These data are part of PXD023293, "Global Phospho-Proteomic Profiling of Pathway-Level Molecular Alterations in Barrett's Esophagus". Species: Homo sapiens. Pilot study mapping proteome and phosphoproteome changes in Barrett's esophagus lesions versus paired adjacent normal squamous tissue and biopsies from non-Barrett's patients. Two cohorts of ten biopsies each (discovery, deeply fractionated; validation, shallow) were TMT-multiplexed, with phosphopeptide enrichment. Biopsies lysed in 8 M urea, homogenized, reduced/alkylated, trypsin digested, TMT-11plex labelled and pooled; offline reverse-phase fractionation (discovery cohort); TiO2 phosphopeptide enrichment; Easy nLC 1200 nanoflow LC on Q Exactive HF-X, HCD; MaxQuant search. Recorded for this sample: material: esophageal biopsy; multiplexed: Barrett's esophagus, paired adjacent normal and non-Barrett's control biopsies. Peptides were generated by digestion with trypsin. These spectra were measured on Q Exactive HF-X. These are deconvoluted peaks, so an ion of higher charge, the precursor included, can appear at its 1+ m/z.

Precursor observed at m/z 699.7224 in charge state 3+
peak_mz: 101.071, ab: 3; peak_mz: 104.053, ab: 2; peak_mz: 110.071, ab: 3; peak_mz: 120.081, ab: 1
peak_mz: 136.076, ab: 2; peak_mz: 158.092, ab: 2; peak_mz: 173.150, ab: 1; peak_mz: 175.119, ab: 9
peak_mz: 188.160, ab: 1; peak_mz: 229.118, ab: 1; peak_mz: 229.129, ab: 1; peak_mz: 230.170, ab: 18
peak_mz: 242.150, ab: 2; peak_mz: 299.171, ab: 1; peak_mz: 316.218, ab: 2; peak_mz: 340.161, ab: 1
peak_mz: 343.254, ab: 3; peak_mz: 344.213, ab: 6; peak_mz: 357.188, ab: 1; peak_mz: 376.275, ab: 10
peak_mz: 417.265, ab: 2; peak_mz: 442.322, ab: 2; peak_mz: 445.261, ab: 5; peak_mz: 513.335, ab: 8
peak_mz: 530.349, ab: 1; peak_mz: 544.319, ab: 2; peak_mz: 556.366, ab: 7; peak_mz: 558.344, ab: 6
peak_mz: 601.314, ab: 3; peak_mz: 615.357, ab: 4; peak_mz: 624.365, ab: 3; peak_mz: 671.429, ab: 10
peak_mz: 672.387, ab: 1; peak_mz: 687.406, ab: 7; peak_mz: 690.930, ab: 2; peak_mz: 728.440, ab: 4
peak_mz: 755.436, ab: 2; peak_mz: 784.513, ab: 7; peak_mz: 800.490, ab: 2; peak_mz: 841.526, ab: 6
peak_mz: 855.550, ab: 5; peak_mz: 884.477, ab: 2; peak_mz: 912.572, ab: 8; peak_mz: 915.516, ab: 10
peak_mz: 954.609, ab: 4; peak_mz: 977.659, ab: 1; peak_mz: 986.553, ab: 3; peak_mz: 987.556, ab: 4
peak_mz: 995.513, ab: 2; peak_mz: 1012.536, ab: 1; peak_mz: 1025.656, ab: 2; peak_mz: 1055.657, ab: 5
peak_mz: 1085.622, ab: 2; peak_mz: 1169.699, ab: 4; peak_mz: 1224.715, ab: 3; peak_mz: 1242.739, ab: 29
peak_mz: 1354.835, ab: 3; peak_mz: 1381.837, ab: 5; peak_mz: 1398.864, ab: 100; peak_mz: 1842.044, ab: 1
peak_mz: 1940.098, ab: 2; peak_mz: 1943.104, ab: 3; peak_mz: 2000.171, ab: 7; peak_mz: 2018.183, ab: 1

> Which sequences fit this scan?
[+229.1629]-LVNMLDAVQENQHK[+229.1629]
ID confidence: 0.99
Could also be: n/a

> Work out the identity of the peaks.
y1	376.275
y2	513.335
y4	755.436
y5	884.477
y6	1012.536
b1	343.254
b2	442.322
b3	556.366
b4	687.406
b5	800.490
b6	915.516
b7	986.553
b8	1085.622
y3-NH3	624.365
y6-NH3	995.513
immonium Q	101.071
immonium M	104.053
immonium H	110.071
whole tag	230.170
b7 isotope	987.556

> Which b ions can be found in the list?
b1, b2, b3, b4, b5, b6, b7 and b8.

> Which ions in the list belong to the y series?
y1, y2, y4, y5 and y6.

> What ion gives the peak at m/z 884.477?
The ion y5 gives the peak at m/z 884.477; it corresponds to the last 5 residues (ENQHK), charge 1+.

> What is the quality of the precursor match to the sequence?
Theoretical m/z = 699.7224, thus error = 0.0 ppm.